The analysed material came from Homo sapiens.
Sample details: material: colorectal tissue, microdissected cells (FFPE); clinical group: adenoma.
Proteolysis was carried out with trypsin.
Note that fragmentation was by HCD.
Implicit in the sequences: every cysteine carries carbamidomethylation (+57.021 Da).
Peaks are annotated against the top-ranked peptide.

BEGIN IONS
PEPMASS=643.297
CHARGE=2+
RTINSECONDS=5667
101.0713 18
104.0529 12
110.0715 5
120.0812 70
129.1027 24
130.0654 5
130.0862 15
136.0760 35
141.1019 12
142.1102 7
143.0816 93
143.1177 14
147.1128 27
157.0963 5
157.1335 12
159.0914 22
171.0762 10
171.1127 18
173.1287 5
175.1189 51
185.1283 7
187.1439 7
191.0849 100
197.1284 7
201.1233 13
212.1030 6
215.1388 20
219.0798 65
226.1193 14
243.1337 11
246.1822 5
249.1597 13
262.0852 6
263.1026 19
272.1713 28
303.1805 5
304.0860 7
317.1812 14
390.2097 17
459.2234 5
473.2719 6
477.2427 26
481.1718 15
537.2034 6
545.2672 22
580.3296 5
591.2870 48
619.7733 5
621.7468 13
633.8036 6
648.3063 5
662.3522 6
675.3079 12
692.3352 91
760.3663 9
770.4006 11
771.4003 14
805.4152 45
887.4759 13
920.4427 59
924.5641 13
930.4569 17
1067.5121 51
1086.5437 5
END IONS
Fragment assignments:
191.0849  a2
692.3352  y6
120.0812  imm. F
219.0798  b2
920.4427  y8
175.1189  y1
1067.5121  y9
591.2870  y5
805.4152  y7
477.2427  y4
215.1388  int LT
263.1026  int FD
101.0713  imm. Q
390.2097  y3
481.1718  b4
104.0529  imm. M
675.3079  y6-NH3
197.1284  int LT-H2O
187.1439  int LT-CO
303.1805  y2
Match: SMFDLTNSSQR (99%)
Elemental formula: C52H84N16O20S | Share of listed intensity explained: 55% | Species: Homo sapiens | Observed mass: 1284.579 Da | Order taken from the database: S1-M2